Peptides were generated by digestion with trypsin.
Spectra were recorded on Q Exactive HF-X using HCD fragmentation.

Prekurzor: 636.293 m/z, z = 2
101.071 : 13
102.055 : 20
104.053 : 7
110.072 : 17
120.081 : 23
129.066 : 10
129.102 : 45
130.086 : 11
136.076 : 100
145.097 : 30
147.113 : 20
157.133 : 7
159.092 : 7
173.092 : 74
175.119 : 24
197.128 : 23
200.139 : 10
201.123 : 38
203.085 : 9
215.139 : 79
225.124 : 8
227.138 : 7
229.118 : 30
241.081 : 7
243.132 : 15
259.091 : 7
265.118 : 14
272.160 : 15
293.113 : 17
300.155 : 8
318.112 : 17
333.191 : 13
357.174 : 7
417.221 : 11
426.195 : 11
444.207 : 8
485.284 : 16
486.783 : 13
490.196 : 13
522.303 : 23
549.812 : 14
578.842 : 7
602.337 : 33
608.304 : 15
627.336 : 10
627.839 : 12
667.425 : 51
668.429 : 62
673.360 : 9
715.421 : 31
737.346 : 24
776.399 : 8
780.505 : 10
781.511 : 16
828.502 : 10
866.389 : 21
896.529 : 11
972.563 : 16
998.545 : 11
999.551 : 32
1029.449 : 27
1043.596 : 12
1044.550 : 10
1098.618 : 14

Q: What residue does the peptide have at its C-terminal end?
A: Lysine, written K.

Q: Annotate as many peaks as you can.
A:
147.11,y1 +K
333.19,y2 +W
608.30,y5 +SST
737.35,y6 +E
866.39,y7 +E
1029.45,y8 +Y
243.13,b2 +EI
129.10,y1-H2O
130.09,y1-NH3
225.12,b2-H2O
102.06,a1
215.14,a2
136.08,imm Y
159.09,imm W

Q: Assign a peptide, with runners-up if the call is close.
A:
#1 EIYEESSTWK | very strong
Apparently also in the isolation window: TAVCDIPPRGLK, 2+, precursor 635.35. Ions: b2 173.09, b3 272.16, b5 490.20, y6 667.43, y7 780.51, y9 998.55